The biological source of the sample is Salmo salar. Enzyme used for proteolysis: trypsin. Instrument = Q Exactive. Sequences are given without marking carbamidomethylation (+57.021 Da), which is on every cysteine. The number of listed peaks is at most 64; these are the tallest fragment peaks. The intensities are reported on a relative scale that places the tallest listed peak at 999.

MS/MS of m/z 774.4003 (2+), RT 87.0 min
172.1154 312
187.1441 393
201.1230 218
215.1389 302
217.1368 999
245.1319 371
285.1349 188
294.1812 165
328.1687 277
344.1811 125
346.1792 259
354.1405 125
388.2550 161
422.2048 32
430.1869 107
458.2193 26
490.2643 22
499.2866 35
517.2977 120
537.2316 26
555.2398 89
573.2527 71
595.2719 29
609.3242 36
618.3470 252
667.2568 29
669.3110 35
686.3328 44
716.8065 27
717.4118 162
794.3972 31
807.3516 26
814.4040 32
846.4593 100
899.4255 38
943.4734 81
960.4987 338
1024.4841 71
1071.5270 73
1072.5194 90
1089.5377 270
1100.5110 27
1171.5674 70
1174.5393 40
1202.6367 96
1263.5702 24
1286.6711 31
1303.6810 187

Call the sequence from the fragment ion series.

Precursor m/z 774.4003 at 2+ works out to 1546.786 Da neutral mass.

y series, C-terminal residue first, counted from water plus a proton (19.018):
y(n) 388.2550: +369.2372 = a gap of unknown composition
y(n) 517.2977: +129.0427 = E
y(n) 618.3470: +101.0493 = T
y(n) 717.4118: +99.0648 = V
y(n) 846.4593: +129.0475 = E
y(n) 960.4987: +114.0394 = N
y(n) 1089.5377: +129.0390 = E
y(n) 1202.6367: +113.0990 = L/I
y(n) 1303.6810: +101.0443 = T
End of the y ladder to MH+: 244.11 = a gap consistent with F + P, or L/I + M

In the b series, reading runs from the N-terminus and begins at a proton (1.007):
b2 245.1319: +244.1246 = a gap consistent with F + P, or L/I + M
b3 346.1792: +101.0473 = T

That gives <gap 244.1246>TLENEVTE<gap 369.2372>; these steps do not settle the rest. Each L may be isoleucine.

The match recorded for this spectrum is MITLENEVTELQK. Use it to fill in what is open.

- MI: calculated 244.125, observed 244.1246
- LQK: calculated 369.238, observed 369.2372
Peptide mass: 1546.791 Da (calculated).

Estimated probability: 99%
Assignments: 217.1368 [a2] | 187.1441 [int(IT-CO)] | 245.1319 [b2] | 960.4987 [y8] | 215.1389 [int(IT)] | 328.1687 [b3-H2O] | 1089.5377 [y9] | 346.1792 [b3] | 618.3470 [y5] | 201.1230 [int(VT)] | 1303.6810 [y11] | 717.4118 [y6] | 388.2550 [y3] | 344.1811 [int(TLE)] | 517.2977 [y4] | 846.4593 [y7] | 1202.6367 [y10] | 1072.5194 [y9-NH3] | 943.4734 [y8-NH3] | 1071.5270 [y9-H2O] | 499.2866 [y4-H2O]